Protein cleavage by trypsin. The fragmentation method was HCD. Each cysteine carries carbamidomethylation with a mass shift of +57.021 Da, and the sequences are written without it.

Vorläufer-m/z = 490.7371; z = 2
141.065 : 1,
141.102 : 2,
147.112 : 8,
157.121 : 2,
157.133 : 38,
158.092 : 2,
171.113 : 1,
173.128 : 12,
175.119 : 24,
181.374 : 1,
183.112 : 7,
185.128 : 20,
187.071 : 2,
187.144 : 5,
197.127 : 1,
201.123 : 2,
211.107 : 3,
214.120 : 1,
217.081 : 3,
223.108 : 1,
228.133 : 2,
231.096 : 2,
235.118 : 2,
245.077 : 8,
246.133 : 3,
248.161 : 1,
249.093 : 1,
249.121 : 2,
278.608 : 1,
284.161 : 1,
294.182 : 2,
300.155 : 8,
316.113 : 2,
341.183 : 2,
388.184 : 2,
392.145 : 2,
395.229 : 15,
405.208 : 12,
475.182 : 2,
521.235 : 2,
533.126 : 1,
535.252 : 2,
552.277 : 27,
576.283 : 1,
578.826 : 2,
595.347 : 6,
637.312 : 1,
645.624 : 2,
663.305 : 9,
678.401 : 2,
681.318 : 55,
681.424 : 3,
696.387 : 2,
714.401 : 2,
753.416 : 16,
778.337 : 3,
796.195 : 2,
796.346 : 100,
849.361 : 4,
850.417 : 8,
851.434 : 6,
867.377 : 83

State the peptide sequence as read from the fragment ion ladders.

Precursor record: m/z 490.7371 | charge 2+ | neutral mass 979.460 Da.

Stepping through the y ions from the C-terminus, beginning from water plus a proton (19.018):
y1 175.119: +156.101 = R
y3 405.208: +230.089 = possibly E + T, or M + V (order not shown)
y4 552.277: +147.069 = F
y5 681.318: +129.041 = E
y6 796.346: +115.028 = D
y7 867.377: +71.031 = A
What is left from the last y ion to MH+: 113.09 = L/I

Series: b; read from: N-terminus; start: a proton (1.007):
b2 185.128: +184.121 = possibly A + L/I (order not shown)
b3 300.155: +115.027 = D

Sequence with mass gaps: LADEF[230.089 Da]R. Any L could be I.

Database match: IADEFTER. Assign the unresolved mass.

- TE: calculated 230.090, observed 230.089
Calculated mass 979.461 Da; observed 979.460 Da.

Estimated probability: 0.99
Interpreted peaks: y1 = 175.12, y3 = 405.21, y4 = 552.28, y5 = 681.32, y6 = 796.35, y7 = 867.38, b2 = 185.13, b3 = 300.16, y1-NH3 = 158.09, y3-NH3 = 388.18, y4-NH3 = 535.25, y5-H2O = 663.31, y6-H2O = 778.34, a2 = 157.13, internal-AD = 187.07, internal-DE-CO = 217.08, internal-TE = 231.10, internal-DE = 245.08, internal-FT = 249.12, internal-ADE = 316.11, internal-DEF = 392.15
Likely co-fragmented peptide: INGTTVTFK, 2+, precursor 490.77. Ions: y1 = 147.11, b2 = 228.13, y2 = 294.18, y3 = 395.23, y5 = 595.35, y6 = 696.39, y7 = 753.42